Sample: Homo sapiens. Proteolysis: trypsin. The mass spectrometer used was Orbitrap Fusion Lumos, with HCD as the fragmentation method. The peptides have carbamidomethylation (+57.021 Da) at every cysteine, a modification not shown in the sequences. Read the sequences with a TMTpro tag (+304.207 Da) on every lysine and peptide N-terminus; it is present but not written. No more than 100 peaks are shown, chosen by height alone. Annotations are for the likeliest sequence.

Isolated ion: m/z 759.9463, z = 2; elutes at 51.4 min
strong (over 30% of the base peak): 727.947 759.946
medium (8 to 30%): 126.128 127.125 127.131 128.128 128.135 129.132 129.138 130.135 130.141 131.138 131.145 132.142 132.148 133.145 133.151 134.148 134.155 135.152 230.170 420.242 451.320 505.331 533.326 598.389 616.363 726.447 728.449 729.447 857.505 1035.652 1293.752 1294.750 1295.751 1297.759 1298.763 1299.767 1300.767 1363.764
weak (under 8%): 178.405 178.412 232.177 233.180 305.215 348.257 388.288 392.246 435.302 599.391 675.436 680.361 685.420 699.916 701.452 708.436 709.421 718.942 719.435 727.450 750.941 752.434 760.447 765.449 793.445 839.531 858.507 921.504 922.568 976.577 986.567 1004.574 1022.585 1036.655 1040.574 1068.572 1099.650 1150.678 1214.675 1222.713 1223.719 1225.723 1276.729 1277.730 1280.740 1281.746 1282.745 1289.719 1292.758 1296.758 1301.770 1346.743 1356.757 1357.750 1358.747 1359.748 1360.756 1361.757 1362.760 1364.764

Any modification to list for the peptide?
The answer is yes: oxidation on M3.

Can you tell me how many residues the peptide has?
The peptide is 7 residues long.

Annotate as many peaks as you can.
451.320 is y1 +K, 598.389 is y2 +F, 726.447 is y3 +Q, 839.531 is y4 +I, 986.567 is y5 +M(ox), 1099.650 is y6 +I, 420.242 is b1 +D, 533.326 is b2 +I, 680.361 is b3 +M(ox), 793.445 is b4 +I, 921.504 is b5 +Q, 1068.572 is b6 +F, 708.436 is y3-H2O, 709.421 is y3-NH3, 922.568 is y5-CH4SO, 1035.652 is y6-CH4SO, 616.363 is b3-CH4SO, 729.447 is b4-CH4SO, 857.505 is b5-CH4SO, 1004.574 is b6-CH4SO, 392.246 is a1, 505.331 is a2, 765.449 is a4, 1040.574 is a6, 727.947 is precursor-CH4SO 2+, 750.941 is precursor-H2O 2+, 759.946 is precursor 2+, 305.215 is intact tag, 126.128 is tag reporter, 127.125 is tag reporter, 127.131 is tag reporter, 128.128 is tag reporter, 128.135 is tag reporter, 129.132 is tag reporter, 129.138 is tag reporter, 130.135 is tag reporter, 130.141 is tag reporter, 131.138 is tag reporter, 131.145 is tag reporter, 132.142 is tag reporter, 132.148 is tag reporter, 133.145 is tag reporter, 133.151 is tag reporter, 134.148 is tag reporter, 134.155 is tag reporter, 135.152 is tag reporter, 599.391 is y2 iso1, 727.450 is y3 iso1, 728.449 is precursor-CH4SO 2+ iso1, 760.447 is precursor 2+ iso1, 858.507 is b5-CH4SO iso1, 1036.655 is y6-CH4SO iso1

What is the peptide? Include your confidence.
DIM(ox)IQFK, probability 99%

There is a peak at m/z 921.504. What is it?
m/z: 921.504 | Ion: b5 | Description: the first 5 residues (DIMIQ), charge 1+

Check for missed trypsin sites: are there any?
None present.